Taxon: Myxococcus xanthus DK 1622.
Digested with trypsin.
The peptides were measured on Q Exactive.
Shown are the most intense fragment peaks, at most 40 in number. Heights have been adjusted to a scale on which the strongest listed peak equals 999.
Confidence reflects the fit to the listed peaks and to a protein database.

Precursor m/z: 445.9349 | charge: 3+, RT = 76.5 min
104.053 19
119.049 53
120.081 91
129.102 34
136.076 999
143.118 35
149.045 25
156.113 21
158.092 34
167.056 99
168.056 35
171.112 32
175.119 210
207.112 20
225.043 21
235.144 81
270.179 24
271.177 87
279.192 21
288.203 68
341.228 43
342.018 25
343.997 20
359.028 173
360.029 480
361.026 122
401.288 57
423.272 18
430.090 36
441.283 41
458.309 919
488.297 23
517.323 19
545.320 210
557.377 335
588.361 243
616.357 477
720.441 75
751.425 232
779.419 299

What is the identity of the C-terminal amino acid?
R = arginine.

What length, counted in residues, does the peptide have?
The peptide has 12 residues.

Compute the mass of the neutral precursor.
Using (m/z − 1.00728) × 3, the mass is 1334.783 Da.

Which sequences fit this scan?
RLAFGAYVGLLR - 0.99

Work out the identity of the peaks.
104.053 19 ?
119.049 53 ?
120.081 91 immonium F
129.102 34 ?
136.076 999 immonium Y
143.118 35 internal GL-CO
149.045 25 ?
156.113 21 ?
158.092 34 y1-NH3
167.056 99 ?
168.056 35 ?
171.112 32 internal GL
175.119 210 y1
207.112 20 ?
225.043 21 ?
235.144 81 ?
270.179 24 internal VGL
271.177 87 y2-NH3
279.192 21 y5++
288.203 68 y2
341.228 43 b3
342.018 25 ?
343.997 20 ?
359.028 173 ?
360.029 480 ?
361.026 122 ?
401.288 57 y3
423.272 18 ?
430.090 36 ?
441.283 41 y4-NH3
458.309 919 y4
488.297 23 b4
517.323 19 a5
545.320 210 b5
557.377 335 y5
588.361 243 a6
616.357 477 b6
720.441 75 y6
751.425 232 a7
779.419 299 b7

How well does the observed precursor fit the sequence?
The deviation from the calculated m/z of 445.9347 is +0.4 ppm.

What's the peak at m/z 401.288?
The peak at m/z 401.288 is assigned to y3, which represents the last 3 residues (LLR), charge 1+.